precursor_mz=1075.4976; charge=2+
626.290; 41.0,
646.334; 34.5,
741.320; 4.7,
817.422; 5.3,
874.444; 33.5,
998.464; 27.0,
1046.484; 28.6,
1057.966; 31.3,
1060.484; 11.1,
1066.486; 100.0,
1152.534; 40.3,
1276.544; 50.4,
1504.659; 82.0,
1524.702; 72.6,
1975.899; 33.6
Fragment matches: y5 = 626.290, y6 = 741.320, y8 = 998.464, y10 = 1276.544, y12 = 1504.659, b5 = 646.334, b7 = 874.444, b9 = 1152.534, b12 = 1524.702, precursor-H2O^2 = 1066.486
Call: (cam)-RIGFDLDYDEKDSSYNR (doubtful) / RIGFD(cam)LDYDEKDSSYNR (doubtful)
The peaks do not settle the modification site.
Measured neutral mass: 2148.981 Da

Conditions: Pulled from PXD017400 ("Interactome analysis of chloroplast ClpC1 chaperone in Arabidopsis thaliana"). Organism(s): Arabidopsis thaliana. Digestion protease: trypsin. Which instrument? Q Exactive.